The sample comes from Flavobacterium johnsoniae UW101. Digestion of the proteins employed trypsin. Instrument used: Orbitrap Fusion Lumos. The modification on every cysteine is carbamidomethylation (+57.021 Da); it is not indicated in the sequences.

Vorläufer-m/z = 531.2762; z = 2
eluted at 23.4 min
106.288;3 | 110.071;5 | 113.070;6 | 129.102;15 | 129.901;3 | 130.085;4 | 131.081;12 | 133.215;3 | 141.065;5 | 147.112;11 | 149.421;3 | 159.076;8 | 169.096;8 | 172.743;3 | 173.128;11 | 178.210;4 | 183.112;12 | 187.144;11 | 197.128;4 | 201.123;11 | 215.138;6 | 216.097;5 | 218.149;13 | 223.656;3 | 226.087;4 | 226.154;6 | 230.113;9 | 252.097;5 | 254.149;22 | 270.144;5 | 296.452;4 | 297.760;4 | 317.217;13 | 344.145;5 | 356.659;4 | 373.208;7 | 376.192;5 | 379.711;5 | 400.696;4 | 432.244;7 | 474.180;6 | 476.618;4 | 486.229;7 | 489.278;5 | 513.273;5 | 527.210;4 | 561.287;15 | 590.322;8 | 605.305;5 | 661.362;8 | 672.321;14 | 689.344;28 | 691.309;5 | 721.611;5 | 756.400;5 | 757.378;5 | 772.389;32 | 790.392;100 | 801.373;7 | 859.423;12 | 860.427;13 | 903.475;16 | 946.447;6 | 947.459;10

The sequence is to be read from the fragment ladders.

The precursor is at m/z 531.2762, its charge is 2+, and its neutral mass is 1060.538 Da.

y ladder from the C-terminus, baseline water + proton = 19.018:
y1 147.112: +128.094 = K
y2 218.149: +71.037 = A
y3 317.217: +99.068 = V
y4 432.244: +115.027 = D
y5 561.287: +129.043 = E
y6 689.344: +128.057 = Q
y7 790.392: +101.048 = T
y8 903.475: +113.083 = L/I
The last y ion falls 158.07 short of MH+, which corresponds to maybe A + S, or G + T; order not shown

b series, reading in from the N-terminus, initial value a proton (1.007):
b2 159.076: +158.069 = maybe A + S, or G + T; order not shown
b4 373.208: +214.132 = maybe L/I + T; order not shown

From these steps alone: [gap 158.069]LTQEDVAK. L = Leu or Ile.

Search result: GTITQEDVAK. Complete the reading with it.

GT weighs 158.069, for the gap of 158.069.
Whole peptide: calculated 1060.540 Da, measured 1060.538.

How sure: 0.99
Matched peaks: y1-H2O at 129.102, y1-NH3 at 130.085, a2 at 131.081, b2-H2O at 141.065, y1 at 147.112, b2 at 159.076, internal-TI-CO at 187.144, internal-TI-H2O at 197.128, y2-NH3 at 201.123, internal-TI at 215.138, y2 at 218.149, internal-TQ at 230.113, b3-H2O at 254.149, y3 at 317.217, internal-EDV at 344.145, b4 at 373.208, y4 at 432.244, internal-TQED at 474.180, y5 at 561.287, y6-NH3 at 672.321, y6 at 689.344, y7 at 790.392, y8 at 903.475